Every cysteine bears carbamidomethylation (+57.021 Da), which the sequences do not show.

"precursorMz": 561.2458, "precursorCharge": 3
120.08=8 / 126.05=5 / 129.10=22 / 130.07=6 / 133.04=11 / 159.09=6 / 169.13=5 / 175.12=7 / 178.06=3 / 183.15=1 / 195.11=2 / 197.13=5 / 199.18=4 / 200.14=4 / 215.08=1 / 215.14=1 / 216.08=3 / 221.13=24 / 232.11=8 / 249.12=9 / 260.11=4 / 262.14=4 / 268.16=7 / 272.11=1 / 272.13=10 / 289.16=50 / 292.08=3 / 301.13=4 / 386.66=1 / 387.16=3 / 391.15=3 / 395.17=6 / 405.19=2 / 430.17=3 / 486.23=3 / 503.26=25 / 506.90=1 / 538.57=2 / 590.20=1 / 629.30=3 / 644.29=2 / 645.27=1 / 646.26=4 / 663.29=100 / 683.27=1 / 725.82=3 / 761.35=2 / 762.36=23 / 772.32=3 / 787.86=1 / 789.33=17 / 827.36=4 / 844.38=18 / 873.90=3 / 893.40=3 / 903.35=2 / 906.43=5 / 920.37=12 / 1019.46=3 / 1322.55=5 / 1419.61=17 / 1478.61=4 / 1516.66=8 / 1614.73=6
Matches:
* AKNWECMVCVDNR | 98%
PTMs: only the fixed ones
Calculated monoisotopic mass: 1680.7171 Da
Observed mass: 1680.716 Da
Identified fragments:
- y1, 175.12
- y2, 289.16
- y4, 503.26
- y5, 663.29
- y6, 762.36
- y7, 893.40
- b2, 200.14
- b5, 629.30
- b6, 789.33
- b6²⁺, 395.17
- b7, 920.37
- y2-NH3, 272.13
- y3-NH3, 387.16
- y4-NH3, 486.23
- y5-NH3, 646.26
- b6-NH3²⁺, 386.66
- b7-NH3, 903.35
- internal VC-CO, 232.11
- internal VC, 260.11
- internal CM, 292.08
- internal NW, 301.13
- internal CMV, 391.15
- internal NWE, 430.17
- internal NWEC, 590.20
- imm. C(cam), 133.04
- imm. W, 159.09

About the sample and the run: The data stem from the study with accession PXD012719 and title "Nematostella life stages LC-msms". Taxonomy: Nematostella vectensis. Protease: trypsin. The mass spectrometer was Q Exactive. Note that fragments of known charge are reported as if singly charged.